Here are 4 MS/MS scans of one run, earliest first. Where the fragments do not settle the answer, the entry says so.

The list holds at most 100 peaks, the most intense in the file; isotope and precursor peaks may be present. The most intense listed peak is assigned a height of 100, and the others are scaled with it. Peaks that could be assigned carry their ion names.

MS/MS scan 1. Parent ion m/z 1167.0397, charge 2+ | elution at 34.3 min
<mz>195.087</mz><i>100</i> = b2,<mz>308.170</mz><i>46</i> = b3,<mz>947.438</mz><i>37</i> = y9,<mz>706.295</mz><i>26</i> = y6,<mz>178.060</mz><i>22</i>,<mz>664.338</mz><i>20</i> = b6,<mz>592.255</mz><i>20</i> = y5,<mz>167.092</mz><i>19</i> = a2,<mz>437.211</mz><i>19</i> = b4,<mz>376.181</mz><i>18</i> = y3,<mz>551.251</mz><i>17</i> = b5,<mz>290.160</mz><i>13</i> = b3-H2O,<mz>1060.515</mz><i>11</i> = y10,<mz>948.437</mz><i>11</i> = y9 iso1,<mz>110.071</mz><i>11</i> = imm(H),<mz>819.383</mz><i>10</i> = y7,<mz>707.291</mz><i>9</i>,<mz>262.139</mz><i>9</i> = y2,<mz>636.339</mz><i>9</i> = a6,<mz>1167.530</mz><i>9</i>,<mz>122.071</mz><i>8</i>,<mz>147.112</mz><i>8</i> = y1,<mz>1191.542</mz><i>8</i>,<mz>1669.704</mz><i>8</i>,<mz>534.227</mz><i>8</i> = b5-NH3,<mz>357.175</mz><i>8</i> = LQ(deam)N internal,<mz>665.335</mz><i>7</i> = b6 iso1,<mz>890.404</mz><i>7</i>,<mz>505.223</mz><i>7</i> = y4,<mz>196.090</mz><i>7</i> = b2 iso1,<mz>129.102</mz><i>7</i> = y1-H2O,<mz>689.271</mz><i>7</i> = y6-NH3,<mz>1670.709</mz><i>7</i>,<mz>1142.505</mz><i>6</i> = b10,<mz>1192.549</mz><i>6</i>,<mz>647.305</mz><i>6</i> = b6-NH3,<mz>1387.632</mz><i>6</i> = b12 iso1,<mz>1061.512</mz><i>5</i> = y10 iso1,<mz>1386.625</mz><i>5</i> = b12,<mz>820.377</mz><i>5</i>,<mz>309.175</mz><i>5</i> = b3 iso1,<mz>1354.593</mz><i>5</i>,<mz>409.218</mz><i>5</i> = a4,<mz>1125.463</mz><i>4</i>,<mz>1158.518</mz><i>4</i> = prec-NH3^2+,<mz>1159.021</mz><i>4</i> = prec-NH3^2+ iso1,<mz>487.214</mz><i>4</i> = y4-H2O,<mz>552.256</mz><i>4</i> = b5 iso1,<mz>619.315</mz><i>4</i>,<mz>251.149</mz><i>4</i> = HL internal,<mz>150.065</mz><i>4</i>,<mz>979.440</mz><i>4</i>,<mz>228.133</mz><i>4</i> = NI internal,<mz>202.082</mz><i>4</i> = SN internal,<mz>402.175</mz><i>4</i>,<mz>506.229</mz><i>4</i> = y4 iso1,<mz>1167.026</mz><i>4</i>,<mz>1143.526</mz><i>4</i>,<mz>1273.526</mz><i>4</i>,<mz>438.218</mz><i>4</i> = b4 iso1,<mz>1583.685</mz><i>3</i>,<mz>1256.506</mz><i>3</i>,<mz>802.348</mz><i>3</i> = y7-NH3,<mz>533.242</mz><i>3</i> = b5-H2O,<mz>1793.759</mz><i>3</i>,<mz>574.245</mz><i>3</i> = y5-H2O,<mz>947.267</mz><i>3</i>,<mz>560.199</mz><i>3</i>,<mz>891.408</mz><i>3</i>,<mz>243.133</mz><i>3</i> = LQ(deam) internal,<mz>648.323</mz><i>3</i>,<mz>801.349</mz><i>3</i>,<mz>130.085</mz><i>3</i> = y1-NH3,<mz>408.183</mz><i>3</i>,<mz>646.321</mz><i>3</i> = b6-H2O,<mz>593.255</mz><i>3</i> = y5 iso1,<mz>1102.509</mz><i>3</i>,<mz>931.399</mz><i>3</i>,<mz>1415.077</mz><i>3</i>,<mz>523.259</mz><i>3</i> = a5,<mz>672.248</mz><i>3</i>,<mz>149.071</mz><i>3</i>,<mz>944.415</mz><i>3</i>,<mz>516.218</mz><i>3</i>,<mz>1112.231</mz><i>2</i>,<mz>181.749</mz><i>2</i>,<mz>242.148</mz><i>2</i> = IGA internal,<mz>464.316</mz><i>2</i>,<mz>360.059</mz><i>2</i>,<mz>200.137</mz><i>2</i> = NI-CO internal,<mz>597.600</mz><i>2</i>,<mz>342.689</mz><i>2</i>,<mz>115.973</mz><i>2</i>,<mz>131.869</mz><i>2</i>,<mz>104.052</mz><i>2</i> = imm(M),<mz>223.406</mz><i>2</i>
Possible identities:
  GHLQ(deam)NISNNYMIGAINSENDK, 0.95

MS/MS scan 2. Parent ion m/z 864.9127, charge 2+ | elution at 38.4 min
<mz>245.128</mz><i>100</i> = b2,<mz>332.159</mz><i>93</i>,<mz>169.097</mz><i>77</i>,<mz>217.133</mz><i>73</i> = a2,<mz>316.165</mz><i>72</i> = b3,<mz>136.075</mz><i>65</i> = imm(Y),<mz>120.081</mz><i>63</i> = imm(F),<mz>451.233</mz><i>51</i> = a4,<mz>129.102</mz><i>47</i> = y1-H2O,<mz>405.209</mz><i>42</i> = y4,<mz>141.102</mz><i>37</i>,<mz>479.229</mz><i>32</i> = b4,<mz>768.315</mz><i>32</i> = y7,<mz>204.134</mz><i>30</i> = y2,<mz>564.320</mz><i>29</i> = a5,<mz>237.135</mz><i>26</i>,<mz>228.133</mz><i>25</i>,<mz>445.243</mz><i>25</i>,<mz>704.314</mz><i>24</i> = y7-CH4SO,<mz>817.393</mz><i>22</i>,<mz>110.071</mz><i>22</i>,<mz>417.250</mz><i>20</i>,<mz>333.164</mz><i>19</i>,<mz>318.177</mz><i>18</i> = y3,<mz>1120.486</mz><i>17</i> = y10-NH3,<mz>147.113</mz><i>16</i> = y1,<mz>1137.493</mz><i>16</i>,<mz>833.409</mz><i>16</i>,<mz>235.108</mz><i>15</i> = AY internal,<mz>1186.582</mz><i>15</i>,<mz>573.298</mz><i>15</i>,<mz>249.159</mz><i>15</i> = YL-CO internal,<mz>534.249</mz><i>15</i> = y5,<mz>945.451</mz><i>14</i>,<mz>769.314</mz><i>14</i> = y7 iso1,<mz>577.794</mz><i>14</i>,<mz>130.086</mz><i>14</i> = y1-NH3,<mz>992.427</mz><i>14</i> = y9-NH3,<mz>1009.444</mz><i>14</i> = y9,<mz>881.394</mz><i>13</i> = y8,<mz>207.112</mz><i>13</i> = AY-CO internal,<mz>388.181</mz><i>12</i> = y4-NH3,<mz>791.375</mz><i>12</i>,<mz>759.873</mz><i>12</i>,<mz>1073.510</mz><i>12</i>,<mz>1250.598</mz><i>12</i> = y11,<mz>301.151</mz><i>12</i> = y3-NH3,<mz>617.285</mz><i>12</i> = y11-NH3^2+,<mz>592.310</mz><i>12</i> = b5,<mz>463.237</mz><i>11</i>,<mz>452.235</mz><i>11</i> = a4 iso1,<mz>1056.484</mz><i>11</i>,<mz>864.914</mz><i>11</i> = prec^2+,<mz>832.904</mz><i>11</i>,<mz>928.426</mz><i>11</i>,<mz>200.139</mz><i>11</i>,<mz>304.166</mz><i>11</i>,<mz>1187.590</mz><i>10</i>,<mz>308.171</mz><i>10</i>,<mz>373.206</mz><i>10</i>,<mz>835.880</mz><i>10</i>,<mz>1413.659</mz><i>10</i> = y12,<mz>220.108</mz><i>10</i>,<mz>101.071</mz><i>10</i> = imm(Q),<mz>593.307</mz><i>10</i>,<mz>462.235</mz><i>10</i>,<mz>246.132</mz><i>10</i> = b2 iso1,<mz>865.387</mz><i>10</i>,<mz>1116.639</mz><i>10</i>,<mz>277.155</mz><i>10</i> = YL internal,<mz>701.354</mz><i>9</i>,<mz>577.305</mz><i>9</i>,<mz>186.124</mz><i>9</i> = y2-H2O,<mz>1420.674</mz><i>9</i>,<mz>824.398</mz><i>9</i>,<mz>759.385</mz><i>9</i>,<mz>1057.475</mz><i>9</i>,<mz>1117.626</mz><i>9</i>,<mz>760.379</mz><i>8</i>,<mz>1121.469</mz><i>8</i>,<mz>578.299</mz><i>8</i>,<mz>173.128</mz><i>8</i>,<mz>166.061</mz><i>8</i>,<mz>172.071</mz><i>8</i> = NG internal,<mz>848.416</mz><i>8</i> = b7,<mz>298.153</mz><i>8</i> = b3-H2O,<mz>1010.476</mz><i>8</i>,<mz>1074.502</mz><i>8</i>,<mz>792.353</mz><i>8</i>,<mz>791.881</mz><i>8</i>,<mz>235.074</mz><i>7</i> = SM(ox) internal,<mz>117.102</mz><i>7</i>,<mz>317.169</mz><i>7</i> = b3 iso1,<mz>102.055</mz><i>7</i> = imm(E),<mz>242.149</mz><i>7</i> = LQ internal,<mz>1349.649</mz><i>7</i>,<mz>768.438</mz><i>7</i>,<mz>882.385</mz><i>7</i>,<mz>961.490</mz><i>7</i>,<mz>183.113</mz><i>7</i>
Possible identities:
  (+26)-FAAYLQQLSM(ox)ESNGK, 0.85

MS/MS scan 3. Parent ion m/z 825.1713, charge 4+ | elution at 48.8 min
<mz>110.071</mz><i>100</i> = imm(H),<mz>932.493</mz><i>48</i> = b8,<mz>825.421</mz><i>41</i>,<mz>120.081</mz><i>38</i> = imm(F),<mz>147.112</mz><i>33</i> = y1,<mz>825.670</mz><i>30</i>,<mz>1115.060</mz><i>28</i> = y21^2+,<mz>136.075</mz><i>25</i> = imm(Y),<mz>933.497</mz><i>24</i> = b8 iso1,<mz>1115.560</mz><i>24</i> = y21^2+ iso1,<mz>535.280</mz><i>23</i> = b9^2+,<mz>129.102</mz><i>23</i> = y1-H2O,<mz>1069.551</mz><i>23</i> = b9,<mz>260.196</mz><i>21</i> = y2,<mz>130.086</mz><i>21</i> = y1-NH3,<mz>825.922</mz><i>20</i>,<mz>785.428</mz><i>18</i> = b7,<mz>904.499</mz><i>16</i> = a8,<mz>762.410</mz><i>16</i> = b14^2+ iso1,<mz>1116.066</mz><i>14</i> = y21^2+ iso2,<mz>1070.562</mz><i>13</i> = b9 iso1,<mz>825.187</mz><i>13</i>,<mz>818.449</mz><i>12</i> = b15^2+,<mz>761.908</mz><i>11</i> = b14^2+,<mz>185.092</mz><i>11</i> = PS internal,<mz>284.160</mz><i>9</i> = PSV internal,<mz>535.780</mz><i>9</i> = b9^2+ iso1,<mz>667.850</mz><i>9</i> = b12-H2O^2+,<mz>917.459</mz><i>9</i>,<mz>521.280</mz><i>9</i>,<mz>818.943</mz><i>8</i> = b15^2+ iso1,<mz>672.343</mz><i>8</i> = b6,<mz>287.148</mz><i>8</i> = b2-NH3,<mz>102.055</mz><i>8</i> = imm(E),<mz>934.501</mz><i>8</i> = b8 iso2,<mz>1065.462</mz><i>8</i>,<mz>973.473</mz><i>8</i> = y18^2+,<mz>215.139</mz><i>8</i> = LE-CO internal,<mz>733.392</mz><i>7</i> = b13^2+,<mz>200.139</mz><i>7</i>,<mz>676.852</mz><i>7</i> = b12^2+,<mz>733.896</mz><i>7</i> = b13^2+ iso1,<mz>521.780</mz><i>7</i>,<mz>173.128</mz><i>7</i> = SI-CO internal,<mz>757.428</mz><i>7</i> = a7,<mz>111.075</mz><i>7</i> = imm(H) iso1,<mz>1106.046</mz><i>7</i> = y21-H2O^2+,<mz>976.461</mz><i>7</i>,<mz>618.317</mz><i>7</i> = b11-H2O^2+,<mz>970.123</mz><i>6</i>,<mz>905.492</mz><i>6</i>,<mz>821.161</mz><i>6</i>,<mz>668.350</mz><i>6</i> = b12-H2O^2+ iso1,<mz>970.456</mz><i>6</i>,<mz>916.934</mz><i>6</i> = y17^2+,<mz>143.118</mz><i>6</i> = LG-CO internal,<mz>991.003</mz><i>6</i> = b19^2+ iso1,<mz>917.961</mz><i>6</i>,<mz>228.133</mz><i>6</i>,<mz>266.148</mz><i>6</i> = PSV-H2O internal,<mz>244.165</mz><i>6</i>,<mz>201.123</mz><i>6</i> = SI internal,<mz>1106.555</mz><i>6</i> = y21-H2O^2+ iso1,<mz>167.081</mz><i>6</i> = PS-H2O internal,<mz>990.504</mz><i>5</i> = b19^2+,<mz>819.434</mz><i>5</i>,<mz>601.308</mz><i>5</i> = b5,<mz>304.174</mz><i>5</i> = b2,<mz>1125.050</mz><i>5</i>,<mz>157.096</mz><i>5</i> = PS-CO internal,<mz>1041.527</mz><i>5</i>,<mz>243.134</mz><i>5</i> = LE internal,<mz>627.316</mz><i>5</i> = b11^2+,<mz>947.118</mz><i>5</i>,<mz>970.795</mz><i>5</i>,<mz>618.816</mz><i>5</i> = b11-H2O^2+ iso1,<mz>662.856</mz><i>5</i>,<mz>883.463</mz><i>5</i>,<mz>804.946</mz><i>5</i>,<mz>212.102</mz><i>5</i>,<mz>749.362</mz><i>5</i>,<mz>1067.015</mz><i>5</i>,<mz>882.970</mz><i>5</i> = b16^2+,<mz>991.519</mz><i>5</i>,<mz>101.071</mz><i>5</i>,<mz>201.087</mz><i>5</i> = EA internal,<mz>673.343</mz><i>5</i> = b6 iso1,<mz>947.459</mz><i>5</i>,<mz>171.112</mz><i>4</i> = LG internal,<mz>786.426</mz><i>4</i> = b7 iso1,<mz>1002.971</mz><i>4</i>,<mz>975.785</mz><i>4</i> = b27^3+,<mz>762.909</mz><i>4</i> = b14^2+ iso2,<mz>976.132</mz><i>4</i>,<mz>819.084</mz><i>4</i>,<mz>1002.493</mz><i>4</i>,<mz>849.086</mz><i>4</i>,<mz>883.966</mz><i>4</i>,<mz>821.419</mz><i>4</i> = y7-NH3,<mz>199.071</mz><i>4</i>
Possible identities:
  FRAPEALFHPSVLGLESAGIDETTYNSILK + a sodium ion in place of a proton (+21.982 Da) (site open), 0.90

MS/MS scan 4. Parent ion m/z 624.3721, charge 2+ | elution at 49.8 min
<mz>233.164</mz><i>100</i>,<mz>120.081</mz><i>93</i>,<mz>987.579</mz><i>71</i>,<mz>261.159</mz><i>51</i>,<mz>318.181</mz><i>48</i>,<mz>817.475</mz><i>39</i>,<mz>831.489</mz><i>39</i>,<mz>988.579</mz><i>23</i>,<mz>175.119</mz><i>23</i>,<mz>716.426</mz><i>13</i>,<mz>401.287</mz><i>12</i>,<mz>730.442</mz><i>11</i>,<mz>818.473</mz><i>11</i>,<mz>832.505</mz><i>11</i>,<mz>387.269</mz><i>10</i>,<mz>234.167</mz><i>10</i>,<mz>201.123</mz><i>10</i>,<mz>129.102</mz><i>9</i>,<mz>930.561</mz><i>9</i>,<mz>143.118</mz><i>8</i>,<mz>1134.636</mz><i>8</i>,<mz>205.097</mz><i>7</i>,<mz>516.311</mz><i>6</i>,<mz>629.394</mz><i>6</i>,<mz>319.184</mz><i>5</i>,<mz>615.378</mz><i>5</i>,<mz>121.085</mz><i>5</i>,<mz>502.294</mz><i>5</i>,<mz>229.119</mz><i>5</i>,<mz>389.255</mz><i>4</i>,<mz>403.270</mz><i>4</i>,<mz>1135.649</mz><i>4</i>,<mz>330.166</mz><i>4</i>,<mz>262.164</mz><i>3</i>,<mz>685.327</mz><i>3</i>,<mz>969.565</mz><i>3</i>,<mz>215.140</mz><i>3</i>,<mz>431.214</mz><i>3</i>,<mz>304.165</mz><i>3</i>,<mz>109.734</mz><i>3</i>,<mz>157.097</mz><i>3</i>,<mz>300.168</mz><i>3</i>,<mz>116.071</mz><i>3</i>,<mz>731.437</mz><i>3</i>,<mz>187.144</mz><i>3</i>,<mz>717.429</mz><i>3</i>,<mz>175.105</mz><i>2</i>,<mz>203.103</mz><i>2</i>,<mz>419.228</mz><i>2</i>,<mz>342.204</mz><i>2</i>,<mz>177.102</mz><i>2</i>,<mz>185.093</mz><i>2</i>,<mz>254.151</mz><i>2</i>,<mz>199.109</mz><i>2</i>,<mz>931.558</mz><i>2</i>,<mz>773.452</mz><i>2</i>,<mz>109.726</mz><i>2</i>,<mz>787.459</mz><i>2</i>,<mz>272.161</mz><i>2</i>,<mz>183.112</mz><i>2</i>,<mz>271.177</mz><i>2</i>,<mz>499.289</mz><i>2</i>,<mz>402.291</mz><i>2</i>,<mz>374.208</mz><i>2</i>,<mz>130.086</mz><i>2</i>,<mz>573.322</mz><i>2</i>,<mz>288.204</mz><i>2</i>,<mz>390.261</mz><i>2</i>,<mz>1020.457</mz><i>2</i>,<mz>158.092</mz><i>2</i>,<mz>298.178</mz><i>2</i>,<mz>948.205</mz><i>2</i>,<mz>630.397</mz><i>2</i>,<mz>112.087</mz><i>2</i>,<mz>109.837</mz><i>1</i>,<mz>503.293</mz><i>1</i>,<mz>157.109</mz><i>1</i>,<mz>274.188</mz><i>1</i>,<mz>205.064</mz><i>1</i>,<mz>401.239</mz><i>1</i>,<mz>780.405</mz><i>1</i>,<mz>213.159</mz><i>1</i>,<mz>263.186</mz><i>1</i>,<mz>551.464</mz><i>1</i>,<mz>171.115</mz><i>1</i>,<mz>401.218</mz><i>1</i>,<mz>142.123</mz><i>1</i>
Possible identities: unassigned

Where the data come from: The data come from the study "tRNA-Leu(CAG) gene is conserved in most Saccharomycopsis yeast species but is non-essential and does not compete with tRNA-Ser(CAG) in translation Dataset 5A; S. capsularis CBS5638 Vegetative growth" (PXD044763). The sample under study is from Saccharomycopsis capsularis. The study asks whether the tRNA-Leu(CAG) gene retained in Saccharomycopsis yeasts takes part in translation of CUG codons, which are normally read as serine. This dataset holds proteomics of S. capsularis strain CBS5638 grown vegetatively, with peptide fractions and a whole cell lysate analysed to check whether CUG sites are translated as Ser or Leu. The sample: strain: CBS5638; material: cells; time: 3 days (vegetative growth); medium: YPD agar. Cleaved with trypsin. Instrument: Q Exactive, HCD.